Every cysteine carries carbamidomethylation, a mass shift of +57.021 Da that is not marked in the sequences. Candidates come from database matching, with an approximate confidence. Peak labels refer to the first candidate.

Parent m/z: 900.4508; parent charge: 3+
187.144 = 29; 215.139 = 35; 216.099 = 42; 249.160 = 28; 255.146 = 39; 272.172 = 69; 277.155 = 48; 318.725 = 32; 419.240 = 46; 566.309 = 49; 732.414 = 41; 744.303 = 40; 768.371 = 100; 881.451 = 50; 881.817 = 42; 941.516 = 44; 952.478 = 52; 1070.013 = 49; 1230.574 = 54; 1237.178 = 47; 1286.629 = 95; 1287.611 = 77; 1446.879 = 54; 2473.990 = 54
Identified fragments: y2 (272.172) | y3 (419.240) | y4 (566.309) | y6 (768.371) | y7 (881.451) | b2 (277.155) | y2-NH3 (255.146) | a2 (249.160) | int(SQ) (216.099)
Suggested sequence: YLLNFGEVSQYVGYNALSDFFPR
Confidence: probable, 90%
Alternatives: none
PTMs: none
Elemental formula: C128H179N29O36
Calculated monoisotopic mass: 2698.3068 Da
Precursor mass error: +8.8 ppm

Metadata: Digestion: trypsin. Method used for fragmentation: HCD.